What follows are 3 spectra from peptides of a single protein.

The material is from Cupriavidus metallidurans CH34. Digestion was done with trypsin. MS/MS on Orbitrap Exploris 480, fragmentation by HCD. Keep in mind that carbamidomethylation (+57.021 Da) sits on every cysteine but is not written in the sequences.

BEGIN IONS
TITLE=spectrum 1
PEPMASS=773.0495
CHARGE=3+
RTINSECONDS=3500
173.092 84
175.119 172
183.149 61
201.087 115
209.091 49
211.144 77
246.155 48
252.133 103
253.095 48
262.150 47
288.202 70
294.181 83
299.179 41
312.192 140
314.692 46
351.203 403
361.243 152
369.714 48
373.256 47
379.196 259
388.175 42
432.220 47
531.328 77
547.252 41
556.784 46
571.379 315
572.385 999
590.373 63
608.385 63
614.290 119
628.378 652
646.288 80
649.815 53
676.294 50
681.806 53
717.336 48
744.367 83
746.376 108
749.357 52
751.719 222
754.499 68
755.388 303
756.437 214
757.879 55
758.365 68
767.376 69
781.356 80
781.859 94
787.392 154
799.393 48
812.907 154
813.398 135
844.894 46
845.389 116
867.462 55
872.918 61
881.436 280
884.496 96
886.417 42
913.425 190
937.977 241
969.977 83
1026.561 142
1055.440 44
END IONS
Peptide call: (-17.03)-QPAVLHDM(+15.99)REDAAQQPVAVSR (almost certain, 99%)
Assigned peaks: 175.119 is y1, 262.150 is y2, 531.328 is y5, 628.378 is y6, 314.692 is y6 2+, 756.437 is y7, 884.496 is y8, 1026.561 is y10, 787.392 is y14 2+, 844.894 is y15 2+, 913.425 is y16 2+, 969.977 is y17 2+, 209.091 is b2, 379.196 is b4, 744.367 is b7, 646.288 is b11 2+, 681.806 is b12 2+, 717.336 is b13 2+, 781.356 is b14 2+, 845.389 is b15 2+, 369.714 is y7-H2O 2+, 867.462 is y8-NH3, 755.388 is y14-CH4SO 2+, 812.907 is y15-CH4SO 2+, 881.436 is y16-CH4SO 2+, 937.977 is y17-CH4SO 2+, 252.133 is a3, 351.203 is a4, 751.719 is parent-CH4SO 3+, 767.376 is parent-NH3 3+, 781.859 is b14 2+ isotope

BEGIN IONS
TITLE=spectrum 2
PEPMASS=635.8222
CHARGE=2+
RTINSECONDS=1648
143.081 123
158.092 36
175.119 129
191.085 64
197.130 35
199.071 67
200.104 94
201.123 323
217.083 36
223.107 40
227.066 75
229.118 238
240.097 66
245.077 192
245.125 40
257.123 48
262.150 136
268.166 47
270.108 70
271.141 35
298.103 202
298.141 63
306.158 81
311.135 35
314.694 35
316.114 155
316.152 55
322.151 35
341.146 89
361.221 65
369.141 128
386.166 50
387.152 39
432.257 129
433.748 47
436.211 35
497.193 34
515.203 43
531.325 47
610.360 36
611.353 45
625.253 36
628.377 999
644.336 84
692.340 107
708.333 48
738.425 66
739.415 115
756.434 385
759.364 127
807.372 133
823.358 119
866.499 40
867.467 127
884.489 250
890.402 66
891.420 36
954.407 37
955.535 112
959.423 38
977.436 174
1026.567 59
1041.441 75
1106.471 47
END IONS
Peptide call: EDAAQQPVAVSR (almost certain, 99%)
Assigned peaks: 175.119 is y1, 262.150 is y2, 361.221 is y3, 432.257 is y4, 531.325 is y5, 628.377 is y6, 314.694 is y6 2+, 756.434 is y7, 884.489 is y8, 955.535 is y9, 1026.567 is y10, 245.077 is b2, 316.114 is b3, 387.152 is b4, 515.203 is b5, 158.092 is y1-NH3, 245.125 is y2-NH3, 610.360 is y6-H2O, 611.353 is y6-NH3, 738.425 is y7-H2O, 739.415 is y7-NH3, 867.467 is y8-NH3, 433.748 is y8-H2O 2+, 227.066 is b2-H2O, 298.103 is b3-H2O, 369.141 is b4-H2O, 497.193 is b5-H2O, 625.253 is b6-H2O, 217.083 is a2, 143.081 is AA internal, 197.130 is PV internal, 200.104 is AQ internal, 257.123 is QQ internal, 268.166 is PVA internal, 271.141 is AAQ internal, 386.166 is DAAQ internal

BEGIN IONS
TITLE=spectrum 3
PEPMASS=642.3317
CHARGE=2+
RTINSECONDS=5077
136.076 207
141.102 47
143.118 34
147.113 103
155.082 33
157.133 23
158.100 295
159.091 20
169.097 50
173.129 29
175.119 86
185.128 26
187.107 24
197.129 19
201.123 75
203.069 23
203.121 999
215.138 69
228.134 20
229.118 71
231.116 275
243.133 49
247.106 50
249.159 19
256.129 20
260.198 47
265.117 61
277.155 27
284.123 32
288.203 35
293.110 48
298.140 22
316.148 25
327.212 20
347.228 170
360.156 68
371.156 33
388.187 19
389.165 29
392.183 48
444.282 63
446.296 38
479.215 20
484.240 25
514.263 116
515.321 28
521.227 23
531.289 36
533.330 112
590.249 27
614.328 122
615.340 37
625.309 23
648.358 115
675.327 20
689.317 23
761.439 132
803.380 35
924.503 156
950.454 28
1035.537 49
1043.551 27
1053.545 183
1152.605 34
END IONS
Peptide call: MVEYLDSVSLK (almost certain, 99%)
Assigned peaks: 147.113 is y1, 260.198 is y2, 347.228 is y3, 446.296 is y4, 533.330 is y5, 648.358 is y6, 761.439 is y7, 924.503 is y8, 1053.545 is y9, 1152.605 is y10, 231.116 is b2, 360.156 is b3, 515.321 is y5-H2O, 1035.537 is y9-H2O, 203.121 is a2, 169.097 is SV-H2O internal, 173.129 is SL-CO internal, 187.107 is SV internal, 201.123 is SL internal, 229.118 is VE internal, 249.159 is YL-CO internal, 265.117 is EY-CO internal, 277.155 is YL internal, 293.110 is EY internal, 298.140 is LDS-H2O internal, 316.148 is LDS internal, 389.165 is DSVS internal, 392.183 is VEY internal, 479.215 is YLDS internal, 521.227 is EYLD internal, 136.076 is imm(Y)

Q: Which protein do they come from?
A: Transcriptional regulator of iron sulfur clusterassembly (iscR, Q1LPL6).

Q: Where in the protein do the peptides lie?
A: MVEYLDSVSLK (120-130), QPAVLHDMREDAAQQPVAVSR (140-160), EDAAQQPVAVSR (149-160).

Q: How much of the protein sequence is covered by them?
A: In residues: 32 of 184, or 17%.